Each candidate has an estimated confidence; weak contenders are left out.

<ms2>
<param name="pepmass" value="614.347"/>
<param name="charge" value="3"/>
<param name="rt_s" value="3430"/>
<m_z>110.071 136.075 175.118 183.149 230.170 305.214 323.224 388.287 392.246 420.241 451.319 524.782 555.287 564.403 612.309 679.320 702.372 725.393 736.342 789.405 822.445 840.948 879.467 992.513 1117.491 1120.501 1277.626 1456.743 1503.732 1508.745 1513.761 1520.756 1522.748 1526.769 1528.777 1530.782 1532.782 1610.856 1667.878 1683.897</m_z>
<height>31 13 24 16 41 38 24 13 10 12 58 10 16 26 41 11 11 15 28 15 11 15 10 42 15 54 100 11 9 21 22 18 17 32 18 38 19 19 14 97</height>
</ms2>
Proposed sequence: [+304.2071]-ERESLENDLK[+304.2071] [90%]
PTMs: a TMTpro tag on the N-terminus and a TMTpro tag on K10; Molecular formula: C66[13C]14H135N17[15N]4O27; Theoretical neutral mass: 1840.0187 Da; Share of listed intensity explained: 25%; Organism: Mus musculus; Observed mass: 1840.019 Da; Order not shown by the fragments: E1-E6, N7-D8
Matched peaks: 305.214 (cleaved tag) | 451.319 (y1) | 524.782 (b6 2+) | 564.403 (y2) | 702.372 (b3-NH3) | 789.405 (b4-NH3) | 1277.626 (b8)

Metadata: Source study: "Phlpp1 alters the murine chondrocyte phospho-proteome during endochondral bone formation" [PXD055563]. Species of origin: Mus musculus. The peptides come from proteins digested with trypsin. Note that the instrument was Orbitrap Fusion Lumos.